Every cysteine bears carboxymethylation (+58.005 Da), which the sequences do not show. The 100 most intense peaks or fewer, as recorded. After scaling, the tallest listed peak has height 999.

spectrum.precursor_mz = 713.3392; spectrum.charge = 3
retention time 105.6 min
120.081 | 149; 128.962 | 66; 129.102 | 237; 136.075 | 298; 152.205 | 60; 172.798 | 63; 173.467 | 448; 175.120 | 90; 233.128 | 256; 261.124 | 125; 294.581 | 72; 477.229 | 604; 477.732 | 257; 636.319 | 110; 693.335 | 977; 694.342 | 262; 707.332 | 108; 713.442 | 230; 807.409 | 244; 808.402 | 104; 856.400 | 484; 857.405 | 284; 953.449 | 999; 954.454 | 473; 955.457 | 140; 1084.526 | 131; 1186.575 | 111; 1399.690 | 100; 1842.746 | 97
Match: KLSVACFYGGTPYGGQFER (strong, 90%)
Formula: C97H140N24O29S
Backbone bonds with an ion: 7 of 18
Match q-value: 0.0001
From protein: Nucleolar RNA helicase 2 (DDX21, Q9NR30)
Position in protein: 286-304
Order taken from the database: K1-F7, Y8-G10, G15-E18
Fragment ions: 175.120: y1, 636.319: y5, 693.335: y6, 856.400: y7, 953.449: y8, 477.229: y8²⁺, 807.409: b7, 1084.526: b10, 707.332: parent-H2O³⁺, 233.128: int. PY-CO, 261.124: int. PY, 120.081: imm(F), 136.075: imm(Y), 477.732: y8²⁺+i, 694.342: y6+i, 857.405: y7+i, 954.454: y8+i, 955.457: y8+2i

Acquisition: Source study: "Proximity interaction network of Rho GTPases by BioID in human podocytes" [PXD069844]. The sample analysed here came from Homo sapiens. Conditions of this sample: material: immortalized podocytes, streptavidin pulldown. enzyme=trypsin. The data come from Orbitrap Fusion.